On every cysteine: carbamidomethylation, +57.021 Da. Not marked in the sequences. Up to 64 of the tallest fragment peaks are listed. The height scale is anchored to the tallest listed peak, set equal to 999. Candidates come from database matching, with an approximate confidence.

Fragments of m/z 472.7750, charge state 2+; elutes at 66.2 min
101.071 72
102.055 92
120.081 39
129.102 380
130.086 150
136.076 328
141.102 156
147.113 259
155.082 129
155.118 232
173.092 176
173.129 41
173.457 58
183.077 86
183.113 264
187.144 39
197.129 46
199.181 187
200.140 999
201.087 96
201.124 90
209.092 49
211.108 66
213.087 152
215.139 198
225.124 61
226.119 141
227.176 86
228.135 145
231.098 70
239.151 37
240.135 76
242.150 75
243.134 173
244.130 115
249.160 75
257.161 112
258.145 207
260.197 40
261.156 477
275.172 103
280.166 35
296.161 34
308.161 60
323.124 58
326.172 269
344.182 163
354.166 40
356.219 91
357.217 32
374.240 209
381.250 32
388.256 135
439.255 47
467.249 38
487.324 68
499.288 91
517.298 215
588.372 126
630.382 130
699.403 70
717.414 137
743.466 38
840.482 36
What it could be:
1. NIETLINK	tentative
2. NLETIINK	tentative
Observed mass: 943.535 Da
Peak labels (top candidate): imm(E) at 102.06; y1-H2O at 129.10; y1-NH3 at 130.09; y1 at 147.11; a2 at 200.14; b2-NH3 at 211.11; b2 at 228.14; y2-NH3 at 244.13; y2 at 261.16; int(IET-H2O) at 326.17; int(IET) at 344.18; y3-NH3 at 357.22; y3 at 374.24; y4 at 487.32; y5 at 588.37; y6-H2O at 699.40; y6 at 717.41

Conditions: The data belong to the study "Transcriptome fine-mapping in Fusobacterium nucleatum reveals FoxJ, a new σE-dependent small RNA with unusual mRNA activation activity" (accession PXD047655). The sample analysed here came from Fusobacterium nucleatum subsp. nucleatum ATCC 23726. Conditions of this sample: strain: ATCC 23726; material: cells; genome: NZ_CP028109.1. The proteins had been digested by trypsin. Mass spectrometer Orbitrap Fusion, fragmentation HCD.